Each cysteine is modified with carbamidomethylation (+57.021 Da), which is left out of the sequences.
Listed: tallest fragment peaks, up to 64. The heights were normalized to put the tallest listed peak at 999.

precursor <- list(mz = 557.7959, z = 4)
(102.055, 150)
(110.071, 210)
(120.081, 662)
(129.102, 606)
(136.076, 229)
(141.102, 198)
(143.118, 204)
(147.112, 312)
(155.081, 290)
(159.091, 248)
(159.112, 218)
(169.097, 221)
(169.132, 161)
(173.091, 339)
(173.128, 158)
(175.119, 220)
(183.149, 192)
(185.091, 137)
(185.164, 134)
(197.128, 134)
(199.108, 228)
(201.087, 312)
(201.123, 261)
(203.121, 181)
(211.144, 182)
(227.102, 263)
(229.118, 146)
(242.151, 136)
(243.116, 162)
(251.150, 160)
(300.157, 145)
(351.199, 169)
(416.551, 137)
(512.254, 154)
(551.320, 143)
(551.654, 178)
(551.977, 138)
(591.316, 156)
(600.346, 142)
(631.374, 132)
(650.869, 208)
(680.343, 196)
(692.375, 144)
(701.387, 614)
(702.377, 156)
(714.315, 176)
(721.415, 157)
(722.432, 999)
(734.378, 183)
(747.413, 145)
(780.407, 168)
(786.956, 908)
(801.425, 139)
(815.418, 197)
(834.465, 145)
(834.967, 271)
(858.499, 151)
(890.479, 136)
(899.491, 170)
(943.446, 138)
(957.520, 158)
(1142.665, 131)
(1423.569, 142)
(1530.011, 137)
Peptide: AEVMEPGITTELVHFIKGEK
Confidence: 99%
Mods: none
Error: -0.6 ppm
Matched intensity: 34%
Bonds covered: 11 of 19
Ion assignments:
* 120.081 = immonium F
* 701.387 = y12^2
* 129.102 = y1-18
* 173.091 = a2
* 201.087 = b2
* 147.112 = y1
* 834.967 = y15^2
* 110.071 = immonium H
* 650.869 = y11^2
* 714.315 = b7
* 899.491 = y16^2
* 721.415 = y6
* 858.499 = y7
* 102.055 = immonium E
* 300.157 = b3
* 692.375 = y12-18^2
* 600.346 = y10^2
* 890.479 = y16-18^2

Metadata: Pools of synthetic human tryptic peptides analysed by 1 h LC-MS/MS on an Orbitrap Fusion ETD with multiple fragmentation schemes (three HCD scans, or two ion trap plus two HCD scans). Sample conditions: run type: standard. Note that fragmentation was by HCD. Origin: chemical peptide synthesis.